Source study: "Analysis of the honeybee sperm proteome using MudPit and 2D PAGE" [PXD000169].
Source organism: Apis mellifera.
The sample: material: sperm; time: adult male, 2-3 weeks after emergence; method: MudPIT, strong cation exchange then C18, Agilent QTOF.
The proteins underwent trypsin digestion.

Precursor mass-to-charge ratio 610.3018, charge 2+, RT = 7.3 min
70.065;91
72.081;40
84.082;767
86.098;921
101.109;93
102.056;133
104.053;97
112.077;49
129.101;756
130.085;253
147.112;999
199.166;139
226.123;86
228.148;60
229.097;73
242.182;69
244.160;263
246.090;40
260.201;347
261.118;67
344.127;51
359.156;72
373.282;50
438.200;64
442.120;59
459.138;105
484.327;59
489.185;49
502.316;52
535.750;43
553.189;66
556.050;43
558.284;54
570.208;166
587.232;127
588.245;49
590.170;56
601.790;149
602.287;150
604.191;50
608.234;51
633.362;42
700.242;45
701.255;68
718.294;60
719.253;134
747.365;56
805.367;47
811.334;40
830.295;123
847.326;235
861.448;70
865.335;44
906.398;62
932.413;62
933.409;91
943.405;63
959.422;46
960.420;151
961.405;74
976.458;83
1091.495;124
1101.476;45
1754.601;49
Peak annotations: y_1+ at 147.112; y_2+ at 260.201; y_3+ at 373.282; y_4+ at 502.316; y_5+ at 633.362; y_7+ at 861.448; y_8+ at 976.458; y_9+ at 1091.495; b_3+ at 359.156; b_5+ at 587.232; b_6+ at 718.294; b_7+ at 847.326; b_8+ at 960.420; y_1-H2O+ at 129.101; y_1-NH3+ at 130.085; y_2-H2O+ at 242.182; y_4-H2O+ at 484.327; y_8-NH3+ at 959.422; b_2-H2O+ at 226.123; b_5-NH3+ at 570.208; b_6-NH3+ at 701.255; b_7-NH3+ at 830.295; b_8-NH3+ at 943.405; a_1+ at 101.109; a_8+ at 932.413; parent-NH3++ at 601.790; NN internal at 229.097; NM internal at 246.090; imm. K-NH3 at 84.082; imm. L/I at 86.098; imm. E at 102.056; imm. M at 104.053; b_5+ isotope at 588.245; parent-NH3++ isotope at 602.287
Suggested sequence: KDDNNMEIIK
P(correct): 99%
Modified residues: none; Molecular formula: C50H86N14O19S; Calculated mass: 1218.5914 Da; Precursor error: -2.0 ppm; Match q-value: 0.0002; Protein match: Multiple inositol polyphosphate phosphatase 1 (100578307, A0A7M7G9X0); Protein positions: 85-94; Observed mass: 1218.589 Da; Cleavage: one end was not made by the enzyme